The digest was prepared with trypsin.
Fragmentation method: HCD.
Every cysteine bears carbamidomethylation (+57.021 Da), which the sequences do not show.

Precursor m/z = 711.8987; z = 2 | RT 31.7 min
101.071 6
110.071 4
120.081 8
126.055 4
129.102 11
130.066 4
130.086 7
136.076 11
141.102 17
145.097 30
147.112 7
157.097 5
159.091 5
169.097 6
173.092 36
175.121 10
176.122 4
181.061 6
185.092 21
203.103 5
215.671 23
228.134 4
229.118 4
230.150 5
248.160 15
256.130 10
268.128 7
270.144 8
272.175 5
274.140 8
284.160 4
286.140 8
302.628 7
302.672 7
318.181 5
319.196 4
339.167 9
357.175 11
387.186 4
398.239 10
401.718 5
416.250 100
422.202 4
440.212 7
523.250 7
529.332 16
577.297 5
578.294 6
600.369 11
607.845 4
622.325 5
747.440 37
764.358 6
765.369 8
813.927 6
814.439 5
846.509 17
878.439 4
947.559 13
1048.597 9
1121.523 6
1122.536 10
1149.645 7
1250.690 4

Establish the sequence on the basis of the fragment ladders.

The 2+ precursor ion, m/z 711.8987, has neutral mass 1421.783 Da.

y ions: C-terminus first, starting mass water plus a proton (19.018):
y1 147.112: +128.094 = K
y2 248.160: +101.048 = T
y3 319.196: +71.036 = A
y4 416.250: +97.054 = P
y5 529.332: +113.082 = L/I
y6 600.369: +71.037 = A
y7 747.440: +147.071 = F
y8 846.509: +99.069 = V
y9 947.559: +101.050 = T
y10 1048.597: +101.038 = T
y11 1149.645: +101.048 = T
y12 1250.690: +101.045 = T
Taking the last y ion from MH+ leaves 172.10 = maybe A + T; order not shown

Beginning at a proton (1.007), read the b ions from the N-terminus:
b2 173.092: +172.085 = maybe A + T; order not shown
b3 274.140: +101.048 = T

Sequence with mass gaps: <172.085>TTTTVFALPATK. L = Leu or Ile.

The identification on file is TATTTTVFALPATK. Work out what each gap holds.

Gap 172.085 -> TA (172.085)
The whole peptide comes to 1421.777 Da, against 1421.783 measured.

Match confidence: 99%
Explained peaks: 147.11 = y1, 248.16 = y2, 319.20 = y3, 416.25 = y4, 529.33 = y5, 600.37 = y6, 747.44 = y7, 846.51 = y8, 947.56 = y9, 1048.60 = y10, 1149.65 = y11, 1250.69 = y12, 173.09 = b2, 274.14 = b3, 129.10 = y1-18, 130.09 = y1-17, 230.15 = y2-18, 398.24 = y4-18, 256.13 = b3-18, 357.18 = b4-18, 145.10 = a2, 141.10 = int(PA-28), 169.10 = int(PA), 185.09 = int(TT-18), 203.10 = int(TT), 270.14 = int(PAT), 318.18 = int(VFA), 120.08 = immonium F